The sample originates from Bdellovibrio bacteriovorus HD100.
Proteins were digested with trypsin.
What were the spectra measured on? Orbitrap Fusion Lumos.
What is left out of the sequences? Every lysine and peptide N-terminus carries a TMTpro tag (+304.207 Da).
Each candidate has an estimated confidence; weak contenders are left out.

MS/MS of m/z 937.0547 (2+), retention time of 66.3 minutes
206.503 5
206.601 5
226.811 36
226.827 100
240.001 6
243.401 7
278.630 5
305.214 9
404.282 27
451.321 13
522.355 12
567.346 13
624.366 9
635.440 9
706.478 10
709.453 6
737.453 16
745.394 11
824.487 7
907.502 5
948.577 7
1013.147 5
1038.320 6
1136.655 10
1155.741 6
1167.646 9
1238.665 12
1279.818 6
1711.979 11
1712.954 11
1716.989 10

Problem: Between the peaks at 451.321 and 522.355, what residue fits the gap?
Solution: The separation is 71.034, consistent with alanine (A) at residue mass 71.037.

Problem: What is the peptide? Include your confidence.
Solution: VYGISTGNAALAK, 0.99

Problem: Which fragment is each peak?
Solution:
- 305.214: tag ion
- 404.282: b1
- 451.321: y1
- 522.355: y2
- 567.346: b2
- 624.366: b3
- 635.440: y3
- 706.478: y4
- 709.453: a4
- 737.453: b4
- 824.487: b5
- 948.577: y7
- 1136.655: y9
- 1167.646: b9
- 1238.665: b10

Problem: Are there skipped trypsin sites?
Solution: No.